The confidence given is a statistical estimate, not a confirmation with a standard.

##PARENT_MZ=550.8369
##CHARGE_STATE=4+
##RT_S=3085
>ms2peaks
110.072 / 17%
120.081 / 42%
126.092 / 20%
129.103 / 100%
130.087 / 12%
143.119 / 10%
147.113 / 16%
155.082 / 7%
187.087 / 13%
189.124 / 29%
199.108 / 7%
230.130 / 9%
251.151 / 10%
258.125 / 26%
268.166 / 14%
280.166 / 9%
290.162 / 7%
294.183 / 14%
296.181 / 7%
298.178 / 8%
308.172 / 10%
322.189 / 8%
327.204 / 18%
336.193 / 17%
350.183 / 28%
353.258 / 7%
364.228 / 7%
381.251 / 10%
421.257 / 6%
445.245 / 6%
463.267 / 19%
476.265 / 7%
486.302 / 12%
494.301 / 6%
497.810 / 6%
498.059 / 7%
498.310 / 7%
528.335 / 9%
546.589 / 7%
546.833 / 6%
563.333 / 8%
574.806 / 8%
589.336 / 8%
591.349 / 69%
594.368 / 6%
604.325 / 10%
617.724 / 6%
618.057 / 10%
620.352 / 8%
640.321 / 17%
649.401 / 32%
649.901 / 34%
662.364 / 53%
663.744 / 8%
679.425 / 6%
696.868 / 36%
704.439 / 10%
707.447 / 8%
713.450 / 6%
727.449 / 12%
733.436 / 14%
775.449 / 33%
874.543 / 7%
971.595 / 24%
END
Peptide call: [+42.0106]-GLHLQALKPTKPGLLPSLFK [99%]
Mods: acetylation on the N-terminus
Chemical formula: C105H174N26O25
Calculated mass: 2199.3143 Da
Bond coverage: 13 of 19
Species: Homo sapiens
Observed mass: 2199.318 Da
Order taken from the database: G1-L2, Q5-A6, P9-K11, G13-L14, S17-L18
Peak identities: imm. H 110.072, imm. F 120.081, y1-H2O 129.103, y1-NH3 130.087, y1 147.113, internal PG 155.082, internal PT 199.108, internal LH 251.151, internal PGL 268.166, internal LPS-H2O 280.166, y2 294.183, y5++ 296.181, internal LPS 298.178, a3 322.189, internal KPT 327.204, b3 350.183, internal PGLL 381.251, internal PSLF 445.245, b4 463.267, y9++ 486.302, y4 494.301, y18++++ 497.810, y18++++ isotope 498.059, y18++++ 2nd isotope 498.310, y5 591.349, y17+++ 617.724, y17+++ isotope 618.057, y12++ 649.401, y12++ isotope 649.901, b6 662.364, y6 704.439, y13++ 713.450, b7 775.449, y8 874.543, y9 971.595

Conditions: The biological source of the sample is Homo sapiens. The proteins underwent trypsin digestion. The fragmentation method was HCD.